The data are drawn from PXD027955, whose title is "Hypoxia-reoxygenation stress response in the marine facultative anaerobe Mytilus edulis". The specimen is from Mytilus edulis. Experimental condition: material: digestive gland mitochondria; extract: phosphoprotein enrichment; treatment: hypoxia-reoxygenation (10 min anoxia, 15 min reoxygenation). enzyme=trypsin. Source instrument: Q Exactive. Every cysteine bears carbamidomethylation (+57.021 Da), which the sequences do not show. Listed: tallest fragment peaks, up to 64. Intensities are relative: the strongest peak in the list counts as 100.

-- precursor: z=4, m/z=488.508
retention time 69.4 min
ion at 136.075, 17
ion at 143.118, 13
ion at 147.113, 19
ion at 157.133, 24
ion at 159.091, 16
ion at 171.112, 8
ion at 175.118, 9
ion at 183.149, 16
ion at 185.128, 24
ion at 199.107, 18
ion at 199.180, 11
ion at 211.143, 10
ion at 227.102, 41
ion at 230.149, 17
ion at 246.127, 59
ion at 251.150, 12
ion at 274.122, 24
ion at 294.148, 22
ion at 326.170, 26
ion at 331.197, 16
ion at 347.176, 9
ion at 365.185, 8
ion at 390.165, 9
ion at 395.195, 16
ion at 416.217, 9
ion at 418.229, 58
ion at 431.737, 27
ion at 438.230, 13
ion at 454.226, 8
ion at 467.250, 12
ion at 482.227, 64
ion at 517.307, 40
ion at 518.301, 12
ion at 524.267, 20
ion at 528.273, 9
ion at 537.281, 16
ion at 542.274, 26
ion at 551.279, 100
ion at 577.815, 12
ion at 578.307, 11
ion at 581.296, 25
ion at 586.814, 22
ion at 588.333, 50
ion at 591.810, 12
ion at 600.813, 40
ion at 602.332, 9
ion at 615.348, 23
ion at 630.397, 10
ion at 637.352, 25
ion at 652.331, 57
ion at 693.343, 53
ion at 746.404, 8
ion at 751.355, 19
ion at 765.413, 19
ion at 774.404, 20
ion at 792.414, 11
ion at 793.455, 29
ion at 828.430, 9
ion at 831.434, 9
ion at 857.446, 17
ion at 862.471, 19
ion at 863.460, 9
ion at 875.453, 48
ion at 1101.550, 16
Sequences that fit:
1) CIIHLHTPEVVAVSTM[Oxidation]K 99%
Mods: oxidation on M16
Backbone bonds with an ion: 13 of 16
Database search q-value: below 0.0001
Protein's organism: Mytilus edulis
Ion assignments: internal VA-28 143.12, y1 147.11, internal VA 171.11, internal TP 199.11, internal PE 227.10, y2-64 230.15, a2 246.13, internal IH 251.15, b2 274.12, y2 294.15, internal PEV 326.17, y3-64 331.20, y3 395.20, y4-64 418.23, b7(2+) 438.23, y4 482.23, b4 524.27, b9-18(2+) 542.27, b9(2+) 551.28, y5 581.30, y6-64 588.33, b10-18(2+) 591.81, b10(2+) 600.81, b5 637.35, y6 652.33, b6 774.40, b7-18 857.45, b7 875.45, b9 1101.55